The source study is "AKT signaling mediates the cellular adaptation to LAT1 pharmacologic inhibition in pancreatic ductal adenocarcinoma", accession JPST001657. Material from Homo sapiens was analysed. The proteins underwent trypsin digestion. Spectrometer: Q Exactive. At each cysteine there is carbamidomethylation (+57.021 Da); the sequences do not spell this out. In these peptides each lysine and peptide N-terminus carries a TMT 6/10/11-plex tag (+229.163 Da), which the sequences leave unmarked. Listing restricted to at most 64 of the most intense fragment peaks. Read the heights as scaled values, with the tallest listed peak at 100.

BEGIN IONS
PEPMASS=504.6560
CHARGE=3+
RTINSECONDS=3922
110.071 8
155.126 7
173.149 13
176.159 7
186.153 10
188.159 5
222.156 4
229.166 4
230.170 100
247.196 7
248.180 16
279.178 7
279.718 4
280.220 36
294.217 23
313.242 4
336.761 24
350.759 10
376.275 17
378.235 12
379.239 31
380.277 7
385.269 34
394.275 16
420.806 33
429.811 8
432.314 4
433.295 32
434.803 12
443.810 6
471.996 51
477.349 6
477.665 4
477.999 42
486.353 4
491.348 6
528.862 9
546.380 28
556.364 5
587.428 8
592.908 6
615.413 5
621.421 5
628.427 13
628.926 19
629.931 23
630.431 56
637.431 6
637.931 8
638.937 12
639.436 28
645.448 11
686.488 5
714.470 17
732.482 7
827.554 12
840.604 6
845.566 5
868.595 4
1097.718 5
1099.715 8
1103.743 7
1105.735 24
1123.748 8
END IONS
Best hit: KIS[+79.9663]VLGK - 50% / KLS[+79.9663]VLGK - 50%
Leucine and isoleucine cannot be told apart here.
Matched peaks for the leading candidate: 376.28 y1; 433.30 y2; 546.38 y3; 645.45 y4; 587.43 b1; 294.22 b1^2; 350.76 b2^2; 628.43 y4-17; 714.47 y5-98; 827.55 y6-98; 385.27 b3-98^2; 868.60 b4-98; 434.80 b4-98^2; 491.35 b5-98^2; 472.00 p-98^3; 230.17 intact tag